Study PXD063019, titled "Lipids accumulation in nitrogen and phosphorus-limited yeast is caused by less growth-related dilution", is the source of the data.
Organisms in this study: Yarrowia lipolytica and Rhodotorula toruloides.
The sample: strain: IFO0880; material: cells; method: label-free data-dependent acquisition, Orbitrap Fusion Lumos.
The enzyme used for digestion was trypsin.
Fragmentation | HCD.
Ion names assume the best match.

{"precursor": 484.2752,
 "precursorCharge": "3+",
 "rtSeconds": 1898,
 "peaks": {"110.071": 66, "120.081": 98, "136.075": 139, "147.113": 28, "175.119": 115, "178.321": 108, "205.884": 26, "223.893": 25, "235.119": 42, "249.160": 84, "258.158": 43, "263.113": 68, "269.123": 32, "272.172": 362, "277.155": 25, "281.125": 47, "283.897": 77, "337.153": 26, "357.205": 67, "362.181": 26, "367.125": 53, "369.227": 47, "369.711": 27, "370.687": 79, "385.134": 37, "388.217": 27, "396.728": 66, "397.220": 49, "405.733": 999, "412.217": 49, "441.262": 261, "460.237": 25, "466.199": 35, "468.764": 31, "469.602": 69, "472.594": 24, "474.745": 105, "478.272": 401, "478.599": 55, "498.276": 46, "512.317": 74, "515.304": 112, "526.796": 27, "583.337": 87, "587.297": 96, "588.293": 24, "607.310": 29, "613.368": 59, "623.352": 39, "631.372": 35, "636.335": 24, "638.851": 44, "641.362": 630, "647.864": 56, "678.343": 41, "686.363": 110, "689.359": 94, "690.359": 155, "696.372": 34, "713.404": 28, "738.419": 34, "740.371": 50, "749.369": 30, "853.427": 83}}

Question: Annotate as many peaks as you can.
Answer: 175.119 is y1, 515.304 is y4, 258.158 is y4 2+, 713.404 is y6, 357.205 is y6 2+, 405.733 is y7 2+, 526.796 is y9 2+, 583.337 is y10 2+, 441.262 is y11 3+, 512.317 is b4, 641.362 is b5, 738.419 is b6, 369.711 is b6 2+, 468.764 is b8 2+, 638.851 is b11 2+, 498.276 is y4-NH3, 696.372 is y6-NH3, 396.728 is y7-H2O 2+, 397.220 is y7-NH3 2+, 269.123 is b2-NH3, 623.352 is b5-H2O, 613.368 is a5, 478.272 is parent-H2O 3+, 478.599 is parent-NH3 3+

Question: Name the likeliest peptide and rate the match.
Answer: ERLLEPPTPSRR
Reliability: 99%